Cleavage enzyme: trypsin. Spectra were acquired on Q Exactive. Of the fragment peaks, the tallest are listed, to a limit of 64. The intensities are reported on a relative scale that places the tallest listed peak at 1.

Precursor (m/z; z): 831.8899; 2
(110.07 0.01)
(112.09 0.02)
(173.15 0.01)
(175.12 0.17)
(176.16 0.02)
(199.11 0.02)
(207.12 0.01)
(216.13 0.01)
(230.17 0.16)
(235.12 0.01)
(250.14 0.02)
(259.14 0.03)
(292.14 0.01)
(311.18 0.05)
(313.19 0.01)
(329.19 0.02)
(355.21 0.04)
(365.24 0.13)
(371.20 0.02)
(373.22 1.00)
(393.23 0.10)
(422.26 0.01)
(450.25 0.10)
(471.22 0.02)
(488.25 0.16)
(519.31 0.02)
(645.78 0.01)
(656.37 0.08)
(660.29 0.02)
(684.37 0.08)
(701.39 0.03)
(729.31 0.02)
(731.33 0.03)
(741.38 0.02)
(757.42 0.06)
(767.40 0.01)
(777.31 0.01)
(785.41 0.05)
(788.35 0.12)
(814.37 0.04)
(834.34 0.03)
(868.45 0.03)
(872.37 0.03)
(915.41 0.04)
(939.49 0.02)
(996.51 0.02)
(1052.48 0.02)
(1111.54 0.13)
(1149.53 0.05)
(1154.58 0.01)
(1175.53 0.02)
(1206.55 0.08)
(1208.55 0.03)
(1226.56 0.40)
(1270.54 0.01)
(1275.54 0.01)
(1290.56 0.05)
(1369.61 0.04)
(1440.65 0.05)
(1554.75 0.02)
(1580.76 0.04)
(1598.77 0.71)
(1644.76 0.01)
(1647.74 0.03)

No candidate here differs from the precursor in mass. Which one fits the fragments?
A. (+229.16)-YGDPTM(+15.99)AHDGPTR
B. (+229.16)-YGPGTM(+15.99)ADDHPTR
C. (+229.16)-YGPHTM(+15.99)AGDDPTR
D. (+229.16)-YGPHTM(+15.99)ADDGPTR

(+229.16)-YGPHTM(+15.99)AGDDPTR, option C. Matching the b and y ions to the spectrum gives 7 for A, 7 for B, 13 for C and 11 for D.

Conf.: 99%
Explained peaks: 373.22 -> y3, 1226.56 -> b10-CH4SO, 175.12 -> y1, 230.17 -> intact tag, 488.25 -> y4, 365.24 -> a1, 1111.54 -> b9-CH4SO, 393.23 -> b1, 450.25 -> b2, 1206.55 -> y12-CH4SO, 684.37 -> b4, 656.37 -> a4, 757.42 -> a5, 785.41 -> b5, 1290.56 -> b10, 1149.53 -> y11-CH4SO, 915.41 -> y9-CH4SO, 1369.61 -> b11-H2O, 355.21 -> y3-H2O, 814.37 -> y8-CH4SO, 731.33 -> y7, 868.45 -> b6-CH4SO, 259.14 -> y2-NH3, 939.49 -> b7-CH4SO, 199.11 -> int(PT), 1175.53 -> b9, 1052.48 -> y10-CH4SO, 471.22 -> y4-NH3, 660.29 -> y6, 519.31 -> a3, 112.09 -> imm. R-NH3, 996.51 -> b8-CH4SO, 645.78 -> b10++, 235.12 -> int(PH), 422.26 -> a2, 767.40 -> b5-H2O, 1270.54 -> y12, 110.07 -> imm. H, 207.12 -> int(PH-CO), 292.14 -> int(GPH)